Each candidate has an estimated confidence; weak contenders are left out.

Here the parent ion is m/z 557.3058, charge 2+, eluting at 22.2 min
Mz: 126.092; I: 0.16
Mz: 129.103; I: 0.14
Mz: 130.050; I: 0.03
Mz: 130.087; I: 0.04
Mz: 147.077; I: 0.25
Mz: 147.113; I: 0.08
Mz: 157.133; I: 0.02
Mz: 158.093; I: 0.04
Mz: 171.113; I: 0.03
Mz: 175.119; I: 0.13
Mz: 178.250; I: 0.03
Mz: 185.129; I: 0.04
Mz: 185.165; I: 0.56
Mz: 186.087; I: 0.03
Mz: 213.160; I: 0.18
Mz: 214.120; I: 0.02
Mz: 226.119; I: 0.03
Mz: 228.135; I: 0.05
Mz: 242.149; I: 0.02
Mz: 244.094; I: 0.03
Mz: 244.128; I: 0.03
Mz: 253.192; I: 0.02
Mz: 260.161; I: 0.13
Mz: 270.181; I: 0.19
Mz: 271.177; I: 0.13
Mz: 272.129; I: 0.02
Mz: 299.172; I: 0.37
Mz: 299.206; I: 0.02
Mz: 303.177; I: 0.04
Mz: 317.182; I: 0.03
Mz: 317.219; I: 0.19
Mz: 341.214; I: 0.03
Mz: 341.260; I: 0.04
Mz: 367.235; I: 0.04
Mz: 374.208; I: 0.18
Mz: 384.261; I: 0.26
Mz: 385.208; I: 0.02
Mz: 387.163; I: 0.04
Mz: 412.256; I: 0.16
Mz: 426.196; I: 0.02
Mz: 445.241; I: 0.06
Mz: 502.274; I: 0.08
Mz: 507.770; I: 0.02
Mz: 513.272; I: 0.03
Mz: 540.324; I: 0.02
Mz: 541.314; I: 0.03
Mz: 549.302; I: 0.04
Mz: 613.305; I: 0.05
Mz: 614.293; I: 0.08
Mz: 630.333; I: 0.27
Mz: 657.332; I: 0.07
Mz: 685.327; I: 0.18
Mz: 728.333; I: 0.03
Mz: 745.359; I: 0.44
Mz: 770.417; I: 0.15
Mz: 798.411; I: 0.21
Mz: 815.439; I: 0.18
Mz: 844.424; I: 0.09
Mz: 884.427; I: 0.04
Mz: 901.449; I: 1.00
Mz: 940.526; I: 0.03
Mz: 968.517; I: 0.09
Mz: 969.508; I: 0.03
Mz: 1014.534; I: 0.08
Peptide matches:
* VLGVDQQAQR (prob. 0.99)
Monoisotopic mass: 1112.5938 Da; Backbone bonds with an ion: 8 of 9; Measured neutral mass: 1112.597 Da; Order taken from the database: Q7-A8
Peak labels: 175.119 -> y1; 303.177 -> y2; 502.274 -> y4; 630.333 -> y5; 745.359 -> y6; 844.424 -> y7; 901.449 -> y8; 1014.534 -> y9; 507.770 -> y9 2+; 213.160 -> b2; 270.181 -> b3; 158.093 -> y1-NH3; 613.305 -> y5-NH3; 728.333 -> y6-NH3; 884.427 -> y8-NH3; 185.165 -> a2; 171.113 -> internal LG; 244.094 -> internal DQ; 385.208 -> internal LGVD

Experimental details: The sample analysed here came from Moorella thermoacetica ATCC 39073. Sample conditions: strain: ATCC 39073. Proteolysis was carried out with trypsin. Fragmentation by HCD; spectra measured on Orbitrap Fusion Lumos.